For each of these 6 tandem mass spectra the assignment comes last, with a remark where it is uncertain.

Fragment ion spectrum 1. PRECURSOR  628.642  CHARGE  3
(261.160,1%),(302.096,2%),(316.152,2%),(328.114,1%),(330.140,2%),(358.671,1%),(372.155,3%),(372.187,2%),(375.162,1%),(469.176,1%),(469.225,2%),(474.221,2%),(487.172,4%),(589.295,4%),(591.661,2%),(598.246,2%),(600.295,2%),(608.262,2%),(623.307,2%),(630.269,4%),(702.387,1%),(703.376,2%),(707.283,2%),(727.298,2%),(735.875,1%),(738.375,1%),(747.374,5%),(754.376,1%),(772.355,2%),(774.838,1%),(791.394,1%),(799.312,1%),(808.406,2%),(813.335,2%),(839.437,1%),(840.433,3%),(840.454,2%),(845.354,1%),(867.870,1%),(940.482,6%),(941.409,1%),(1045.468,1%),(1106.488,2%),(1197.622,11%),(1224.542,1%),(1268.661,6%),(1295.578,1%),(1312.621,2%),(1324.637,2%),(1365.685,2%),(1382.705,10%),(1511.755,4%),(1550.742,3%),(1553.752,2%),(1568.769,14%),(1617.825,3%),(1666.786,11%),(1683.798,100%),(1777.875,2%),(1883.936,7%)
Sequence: SIDGENAGSLTHIEAQNK
P(correct): 99%
Other candidates: -
Fragment assignments: y2 (261.160), b3 (316.152), int(NAGS) (330.140), y3-NH3 (372.187), y5 (589.295), b6-H2O (598.246), y6 (702.387), b8-NH3 (727.298), y14-H2O^2 (747.374), b9-H2O (813.335), y7 (839.437), y8 (940.482), b11 (1045.468), y11 (1197.622), y12 (1268.661), y13-NH3 (1365.685), y13 (1382.705), y14 (1511.755), y15-H2O (1550.742), y15 (1568.769), y16-NH3 (1666.786), y16 (1683.798)

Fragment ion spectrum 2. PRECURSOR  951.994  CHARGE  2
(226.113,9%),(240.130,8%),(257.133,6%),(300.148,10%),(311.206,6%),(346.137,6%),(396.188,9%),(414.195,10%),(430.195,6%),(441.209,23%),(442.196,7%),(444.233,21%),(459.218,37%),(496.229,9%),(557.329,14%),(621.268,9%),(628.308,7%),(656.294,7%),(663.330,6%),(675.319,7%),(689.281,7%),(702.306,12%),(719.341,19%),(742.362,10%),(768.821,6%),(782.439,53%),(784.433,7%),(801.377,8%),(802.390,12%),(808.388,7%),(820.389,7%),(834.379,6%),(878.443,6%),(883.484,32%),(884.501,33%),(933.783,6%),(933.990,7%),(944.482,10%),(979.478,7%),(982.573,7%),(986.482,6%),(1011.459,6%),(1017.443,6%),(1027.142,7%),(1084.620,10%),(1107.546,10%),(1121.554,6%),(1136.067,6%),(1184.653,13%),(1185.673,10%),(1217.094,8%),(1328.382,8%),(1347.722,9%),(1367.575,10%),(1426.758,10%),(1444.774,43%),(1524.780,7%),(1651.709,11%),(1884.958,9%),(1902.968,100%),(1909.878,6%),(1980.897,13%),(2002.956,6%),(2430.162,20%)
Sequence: LSGSNPYTTVTPQIIN(-nh3)SK
P(correct): 35%
Other candidates: -
Fragment assignments: b3-H2O (240.130), int(SGSN) (346.137), b5-H2O (441.209), b5-NH3 (442.196), b5 (459.218), y5 (557.329), b7-NH3 (702.306), b7 (719.341), y7 (782.439), b8 (820.389), y8 (883.484), y9 (982.573), b11 (1121.554), y11 (1184.653), y12 (1347.722), y13-H2O (1426.758), y13 (1444.774)

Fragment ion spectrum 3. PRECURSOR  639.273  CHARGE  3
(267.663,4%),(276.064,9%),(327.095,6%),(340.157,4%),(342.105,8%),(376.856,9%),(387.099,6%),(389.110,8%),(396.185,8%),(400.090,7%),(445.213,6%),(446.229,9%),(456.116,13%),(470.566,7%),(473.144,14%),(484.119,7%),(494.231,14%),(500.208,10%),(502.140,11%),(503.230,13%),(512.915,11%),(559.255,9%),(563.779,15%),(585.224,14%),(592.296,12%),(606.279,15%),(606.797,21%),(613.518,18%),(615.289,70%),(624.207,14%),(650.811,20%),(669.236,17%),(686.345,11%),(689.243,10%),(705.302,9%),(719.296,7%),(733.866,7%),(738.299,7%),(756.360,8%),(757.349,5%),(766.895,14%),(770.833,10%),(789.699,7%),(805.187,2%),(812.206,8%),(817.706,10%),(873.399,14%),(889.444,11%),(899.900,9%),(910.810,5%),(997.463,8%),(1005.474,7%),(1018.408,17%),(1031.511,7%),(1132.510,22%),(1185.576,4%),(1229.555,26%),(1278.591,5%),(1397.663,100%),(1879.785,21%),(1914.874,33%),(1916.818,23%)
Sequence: EC(cam)DNPAPQN(deam)GGASC(cam)PGRK
P(correct): 85%
Other candidates: EC(cam)DNPAPQ(deam)NGGASC(cam)PGRK, 5%
The fragments leave the site open.
Fragment assignments, taking the likeliest candidate: b3-H2O (387.099), y9^2 (445.213), y12-H2O^2 (606.279), y12^2 (615.289), y13^2 (650.811), b6-H2O (669.236), y6-H2O (686.345), y15^2 (756.360), y9 (889.444), y11 (1132.510), y12 (1229.555), y14 (1397.663)

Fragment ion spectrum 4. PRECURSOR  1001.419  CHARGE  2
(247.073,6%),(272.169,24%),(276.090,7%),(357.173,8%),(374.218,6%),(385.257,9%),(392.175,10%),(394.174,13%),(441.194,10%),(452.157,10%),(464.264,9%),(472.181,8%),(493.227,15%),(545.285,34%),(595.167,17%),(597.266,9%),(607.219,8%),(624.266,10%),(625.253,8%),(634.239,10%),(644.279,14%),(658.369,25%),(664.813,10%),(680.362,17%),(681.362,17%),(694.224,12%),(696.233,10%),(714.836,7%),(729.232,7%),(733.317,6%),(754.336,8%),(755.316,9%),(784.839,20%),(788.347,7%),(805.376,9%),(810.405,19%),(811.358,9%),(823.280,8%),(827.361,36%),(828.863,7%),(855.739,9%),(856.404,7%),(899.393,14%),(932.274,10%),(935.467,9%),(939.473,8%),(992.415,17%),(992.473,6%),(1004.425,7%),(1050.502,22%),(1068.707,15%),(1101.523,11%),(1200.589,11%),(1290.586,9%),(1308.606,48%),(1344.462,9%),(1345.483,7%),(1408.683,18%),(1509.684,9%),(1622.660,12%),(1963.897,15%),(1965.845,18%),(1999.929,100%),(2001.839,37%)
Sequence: GDMM(ox)C(cam)VNQN(deam)GGYLC(cam)IPR
P(correct): 50%
Other candidates: GDM(ox)MC(cam)VNQN(deam)GGYLC(cam)IPR, 25%
The fragments leave the site open.
Fragment assignments, taking the likeliest candidate: y2 (272.169), y3 (385.257), y4 (545.285), y5 (658.369), y8 (935.467), precursor-H2O^2 (992.415), y9 (1050.502), b12 (1344.462)

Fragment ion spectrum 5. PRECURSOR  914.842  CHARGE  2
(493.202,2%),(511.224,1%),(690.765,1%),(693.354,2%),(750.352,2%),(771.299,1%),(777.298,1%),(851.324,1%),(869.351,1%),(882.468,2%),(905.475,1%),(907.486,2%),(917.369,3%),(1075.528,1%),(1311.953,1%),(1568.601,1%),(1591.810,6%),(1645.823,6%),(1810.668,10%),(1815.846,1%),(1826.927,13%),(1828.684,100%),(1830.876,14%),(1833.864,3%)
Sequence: EMEC(cam)AGTYDGSIDAC(cam)K, carrying a sodium ion in place of a proton (+21.982 Da) at an undetermined site
P(correct): 40%
Other candidates: -
Fragment assignments: y4 (493.202), y7 (750.352), y14 (1568.601), precursor (1828.684)

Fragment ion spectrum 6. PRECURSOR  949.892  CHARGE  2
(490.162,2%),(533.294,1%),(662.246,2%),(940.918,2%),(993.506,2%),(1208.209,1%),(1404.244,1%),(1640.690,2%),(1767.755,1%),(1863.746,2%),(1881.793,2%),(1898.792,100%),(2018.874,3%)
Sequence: MQN(deam)DTAEN(deam)ETTEKEEK
P(correct): 55%
Other candidates: MQ(deam)NDTAEN(deam)ETTEKEEK, 30%
The fragments leave the site open.
Fragment assignments, taking the likeliest candidate: b4 (490.162), y4 (533.294), b6 (662.246), y15 (1767.755), precursor (1898.792)

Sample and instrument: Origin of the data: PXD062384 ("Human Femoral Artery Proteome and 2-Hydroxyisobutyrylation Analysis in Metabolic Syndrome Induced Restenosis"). Sample from Homo sapiens. Digest: trypsin. The data come from timsTOF Pro. These are deconvoluted peaks, so an ion of higher charge, the precursor included, can appear at its 1+ m/z.